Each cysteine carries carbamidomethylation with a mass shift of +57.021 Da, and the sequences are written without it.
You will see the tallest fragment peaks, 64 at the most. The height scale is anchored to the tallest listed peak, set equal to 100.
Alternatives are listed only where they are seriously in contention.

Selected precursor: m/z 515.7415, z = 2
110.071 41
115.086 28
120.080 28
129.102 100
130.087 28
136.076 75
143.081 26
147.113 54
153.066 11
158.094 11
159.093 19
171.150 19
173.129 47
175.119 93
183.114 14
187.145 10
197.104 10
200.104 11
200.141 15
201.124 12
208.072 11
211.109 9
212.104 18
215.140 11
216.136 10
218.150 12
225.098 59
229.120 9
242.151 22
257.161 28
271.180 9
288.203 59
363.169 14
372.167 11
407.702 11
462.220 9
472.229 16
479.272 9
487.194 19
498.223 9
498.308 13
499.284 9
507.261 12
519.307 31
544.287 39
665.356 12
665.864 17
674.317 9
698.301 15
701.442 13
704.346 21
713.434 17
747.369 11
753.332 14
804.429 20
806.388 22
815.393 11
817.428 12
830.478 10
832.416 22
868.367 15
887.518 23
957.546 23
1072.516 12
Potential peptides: {"SHFDPNWK": "99%"}
Modified residues: none
Calculated mass: 1029.4668 Da
Precursor mass error: +1.6 ppm
Share of listed intensity explained: 32%
Bonds covered: 5 of 7
Observed mass: 1029.468 Da
Fragment ions: 110.071 is Imm-H | 120.080 is Imm-F | 129.102 is y1-H2O | 130.087 is y1-NH3 | 147.113 is y1 | 159.093 is Imm-W | 197.104 is a2 | 225.098 is b2 | 372.167 is b3 | 472.229 is y7++ | 487.194 is b4 | 544.287 is y4 | 806.388 is y6

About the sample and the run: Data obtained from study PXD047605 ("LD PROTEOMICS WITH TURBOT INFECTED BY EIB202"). Sample source (organism): Scophthalmus maximus. Conditions of this sample: material: liver lipid droplets; time: 48 hours post-injection; treatment: PBS injection (control). The proteins underwent trypsin digestion. Instrument: Q Exactive HF, HCD.